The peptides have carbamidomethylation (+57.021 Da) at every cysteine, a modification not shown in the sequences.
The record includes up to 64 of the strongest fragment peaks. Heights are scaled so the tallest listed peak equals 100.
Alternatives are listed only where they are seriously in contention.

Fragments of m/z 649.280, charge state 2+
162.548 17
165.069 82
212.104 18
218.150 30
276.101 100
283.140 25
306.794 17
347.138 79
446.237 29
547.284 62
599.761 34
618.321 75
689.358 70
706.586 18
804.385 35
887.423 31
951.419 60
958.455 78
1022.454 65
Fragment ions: y2 +AK at 218.150, y4 +NN at 446.237, y5 +T at 547.284, y6 +A at 618.321, y7 +A at 689.358, y8 +D at 804.385, y9 +M[Oxidation] at 951.419, y10 +A at 1022.454, b2 +M[Oxidation]Q at 276.101, b3 +A at 347.138, y9-CH4SO at 887.423, y10-CH4SO at 958.455, b2-CH4SO at 212.104, b3-CH4SO at 283.140
Candidate: M[Oxidation]QAM[Oxidation]DAATNNAK 99%
PTMs: oxidation on M1 and oxidation on M4
Elemental formula: C49H84N16O21S2
Neutral mass: 1296.545 Da
Residues whose order the peaks leave open: M1-Q2, A11-K12

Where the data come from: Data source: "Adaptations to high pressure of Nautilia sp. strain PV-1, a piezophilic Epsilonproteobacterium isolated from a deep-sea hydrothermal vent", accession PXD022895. Source species: Nautilia sp. PV-1. Experimental condition: strain: PV-1; material: cells; genome: NZ_CP026530. Proteins were subjected to digestion with trypsin. Instrument | Q Exactive HF.